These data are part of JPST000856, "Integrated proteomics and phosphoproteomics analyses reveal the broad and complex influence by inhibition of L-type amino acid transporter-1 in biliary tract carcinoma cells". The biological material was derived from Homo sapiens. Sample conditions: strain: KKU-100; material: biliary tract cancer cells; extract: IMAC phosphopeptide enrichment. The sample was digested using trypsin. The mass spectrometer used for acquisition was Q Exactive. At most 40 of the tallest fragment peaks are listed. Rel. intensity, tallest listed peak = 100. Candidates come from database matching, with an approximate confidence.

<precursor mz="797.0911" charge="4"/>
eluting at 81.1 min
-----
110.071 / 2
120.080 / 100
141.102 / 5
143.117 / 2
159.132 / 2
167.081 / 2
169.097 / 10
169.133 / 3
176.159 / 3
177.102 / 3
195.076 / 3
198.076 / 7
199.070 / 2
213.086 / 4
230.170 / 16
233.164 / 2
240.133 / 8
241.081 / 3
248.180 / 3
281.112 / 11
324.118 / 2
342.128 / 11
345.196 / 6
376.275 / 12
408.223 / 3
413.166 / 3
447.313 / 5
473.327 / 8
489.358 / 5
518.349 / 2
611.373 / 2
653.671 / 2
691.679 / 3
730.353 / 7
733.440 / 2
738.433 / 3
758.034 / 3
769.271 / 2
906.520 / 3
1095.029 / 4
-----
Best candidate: [+229.1629]-DEK[+229.1629]K[+229.1629]EES[+79.9663]EES[+79.9663]DDDM[+15.9949]GFGLFD, 60%; other, 40%
Identified fragments: F immonium at 120.08, intact tag at 230.17, y2 at 281.11, b1 at 345.20